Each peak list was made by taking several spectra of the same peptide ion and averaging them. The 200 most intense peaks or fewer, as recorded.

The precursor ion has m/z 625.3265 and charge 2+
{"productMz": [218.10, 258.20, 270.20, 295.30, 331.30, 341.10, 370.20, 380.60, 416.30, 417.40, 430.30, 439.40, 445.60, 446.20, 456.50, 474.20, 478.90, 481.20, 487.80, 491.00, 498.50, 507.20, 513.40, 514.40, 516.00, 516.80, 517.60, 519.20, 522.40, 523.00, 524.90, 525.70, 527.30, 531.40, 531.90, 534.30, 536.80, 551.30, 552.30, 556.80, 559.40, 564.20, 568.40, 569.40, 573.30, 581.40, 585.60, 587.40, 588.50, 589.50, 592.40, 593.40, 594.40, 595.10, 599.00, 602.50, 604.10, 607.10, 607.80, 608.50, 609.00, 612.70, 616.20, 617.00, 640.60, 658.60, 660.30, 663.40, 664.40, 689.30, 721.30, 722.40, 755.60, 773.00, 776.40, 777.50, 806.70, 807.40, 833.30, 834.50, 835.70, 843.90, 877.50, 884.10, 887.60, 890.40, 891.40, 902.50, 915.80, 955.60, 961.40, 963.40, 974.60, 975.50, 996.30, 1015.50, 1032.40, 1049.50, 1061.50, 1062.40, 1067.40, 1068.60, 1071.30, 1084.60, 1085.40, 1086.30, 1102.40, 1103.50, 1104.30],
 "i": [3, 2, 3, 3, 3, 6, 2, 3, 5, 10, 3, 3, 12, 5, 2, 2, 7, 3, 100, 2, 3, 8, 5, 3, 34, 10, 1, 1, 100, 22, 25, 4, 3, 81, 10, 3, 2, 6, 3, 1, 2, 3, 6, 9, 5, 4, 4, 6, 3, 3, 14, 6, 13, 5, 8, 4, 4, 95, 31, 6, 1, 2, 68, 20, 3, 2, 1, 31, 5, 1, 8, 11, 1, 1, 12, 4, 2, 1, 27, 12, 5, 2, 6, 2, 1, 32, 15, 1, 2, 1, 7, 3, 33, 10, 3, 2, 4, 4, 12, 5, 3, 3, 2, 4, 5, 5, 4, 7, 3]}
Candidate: TSSPTLAM[+15.9949]NIAK
Assignment confidence: secure
PTMs: oxidation on M8
Calculated monoisotopic mass: 1248.6384 Da
Share of listed intensity explained: 39%
Backbone bonds with an ion: 10 of 11
Order not shown by the fragments: T1-S2
What each peak is:
y2: 218.10
b3-H2O: 258.20
y3: 331.30
y4: 445.60
a5: 446.20
b5: 474.20
y9 2+: 487.80
y10 2+: 531.40
b6-H2O: 569.40
b6: 587.40
b6 iso1: 588.50
y5: 592.40
y5 iso1: 593.40
precursor-H2O 2+: 616.20
y6: 663.40
y6 iso1: 664.40
y7: 776.40
y8: 877.50
y9: 974.60
y9 iso1: 975.50
b10-NH3: 1015.50
y10: 1061.50
y10 iso1: 1062.40
b11: 1103.50
b11 iso1: 1104.30

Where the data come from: Organism of origin: Schizosaccharomyces pombe. Dissociation method: CID. Low-resolution MS/MS; allow 0.5 m/z on fragment masses.